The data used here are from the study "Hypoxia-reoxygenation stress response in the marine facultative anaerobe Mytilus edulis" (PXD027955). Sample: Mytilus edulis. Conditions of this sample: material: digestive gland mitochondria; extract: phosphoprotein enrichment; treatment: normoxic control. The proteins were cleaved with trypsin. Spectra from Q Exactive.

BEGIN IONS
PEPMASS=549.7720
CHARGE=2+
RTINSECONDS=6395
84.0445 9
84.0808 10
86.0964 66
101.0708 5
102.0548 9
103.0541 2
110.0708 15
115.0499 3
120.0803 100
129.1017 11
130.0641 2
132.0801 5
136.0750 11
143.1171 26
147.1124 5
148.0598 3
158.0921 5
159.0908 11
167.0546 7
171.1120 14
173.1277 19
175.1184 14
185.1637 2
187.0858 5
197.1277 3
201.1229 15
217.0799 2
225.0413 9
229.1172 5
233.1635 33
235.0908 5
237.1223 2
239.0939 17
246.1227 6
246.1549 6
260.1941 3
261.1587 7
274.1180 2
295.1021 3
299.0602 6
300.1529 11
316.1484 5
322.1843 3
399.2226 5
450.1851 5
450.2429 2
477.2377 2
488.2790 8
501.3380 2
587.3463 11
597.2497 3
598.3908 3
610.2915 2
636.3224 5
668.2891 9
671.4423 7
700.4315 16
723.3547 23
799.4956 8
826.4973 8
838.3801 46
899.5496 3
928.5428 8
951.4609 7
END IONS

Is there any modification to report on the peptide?
The answer is no.

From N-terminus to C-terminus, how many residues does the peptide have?
8 residues in total.

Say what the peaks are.
175.1184 [y1]; 322.1843 [y2]; 450.2429 [y3]; 636.3224 [y4]; 723.3547 [y5]; 838.3801 [y6]; 951.4609 [y7]; 261.1587 [b2]; 158.0921 [y1-NH3]; 233.1635 [a2]; 201.1229 [internal LD-CO]; 229.1172 [internal LD]; 246.1227 [internal SW-CO]; 274.1180 [internal SW]; 316.1484 [internal LDS]; 84.0445 [immonium Q-NH3]; 86.0964 [immonium L/I]; 101.0708 [immonium Q]; 120.0803 [immonium F]; 159.0908 [immonium W]

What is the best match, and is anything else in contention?
FLDSWQFR
Match probability: 0.99
Other possibilities: n/a
Probable co-eluting peptide: GIEVLVLEAR, charge 2, m/z 549.83; its peaks: 171.1120 [b2]; 246.1549 [y2]; 300.1529 [b3]; 399.2226 [b4]; 488.2790 [y4]; 587.3463 [y5]; 700.4315 [y6]; 799.4956 [y7]; 928.5428 [y8]